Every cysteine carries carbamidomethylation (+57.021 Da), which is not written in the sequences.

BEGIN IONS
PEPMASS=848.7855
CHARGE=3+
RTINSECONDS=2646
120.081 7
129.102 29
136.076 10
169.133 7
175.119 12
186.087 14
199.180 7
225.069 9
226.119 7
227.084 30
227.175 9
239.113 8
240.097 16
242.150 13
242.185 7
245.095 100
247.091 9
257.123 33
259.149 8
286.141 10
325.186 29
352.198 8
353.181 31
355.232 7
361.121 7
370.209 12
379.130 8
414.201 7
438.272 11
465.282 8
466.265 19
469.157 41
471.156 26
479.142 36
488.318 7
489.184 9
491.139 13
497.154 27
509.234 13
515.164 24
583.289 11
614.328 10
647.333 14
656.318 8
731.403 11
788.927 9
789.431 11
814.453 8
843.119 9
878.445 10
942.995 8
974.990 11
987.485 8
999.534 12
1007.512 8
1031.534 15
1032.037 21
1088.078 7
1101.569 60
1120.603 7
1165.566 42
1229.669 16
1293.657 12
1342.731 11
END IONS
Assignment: QGALLLEQDGIIKPW[+3.9949]M[+15.9949]GGEISLR
Reliability: probable, 90%
Other contenders: none in contention
Elemental formula: C112H186N30O35S | Monoisotopic mass: 2543.3418 Da | Protein match: Bifunctional ligase/repressor BirA (birA, P06709) | Protein positions: 295-317 | Organism: Escherichia coli
Peak identities: y1 175.119; b2 186.087; b3-H2O 239.113; b3-NH3 240.097; internal GAL 242.150; b3 257.123; internal DGI 286.141; b4-H2O 352.198; b4-NH3 353.181; internal GALL 355.232; b4 370.209; internal QDGI 414.201; b5-H2O 465.282; b5-NH3 466.265; y4 488.318; y10²⁺ 583.289; y11²⁺ 647.333; y7 731.403; y14²⁺ 788.927; y14²⁺+i 789.431; parent-NH3³⁺ 843.119; y8 878.445; y17-CH4SO²⁺ 942.995; y17²⁺ 974.990; y18-CH4SO²⁺ 999.534; b10-H2O 1007.512; y18²⁺ 1031.534; y18²⁺+i 1032.037; y19²⁺ 1088.078; y10-CH4SO 1101.569; b11-H2O 1120.603; y10 1165.566; y11-CH4SO 1229.669; y11 1293.657

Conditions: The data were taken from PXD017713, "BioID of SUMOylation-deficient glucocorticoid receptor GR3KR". The material is from Homo sapiens. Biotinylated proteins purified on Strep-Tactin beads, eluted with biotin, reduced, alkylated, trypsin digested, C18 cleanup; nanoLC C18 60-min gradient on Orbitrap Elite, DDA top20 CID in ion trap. The sample: strain: Flp-In 293 T-REx; material: cells; genotype: BirA*-GR3KR SUMOylation-deficient glucocorticoid receptor (K277,293,703R), tetracycline-inducible; treatment: vehicle (ethanol); time: 6 h; extract: Strep-Tactin biotin pull-down. Digestion protease: trypsin. Which instrument and fragmentation? LTQ Orbitrap Elite and HCD.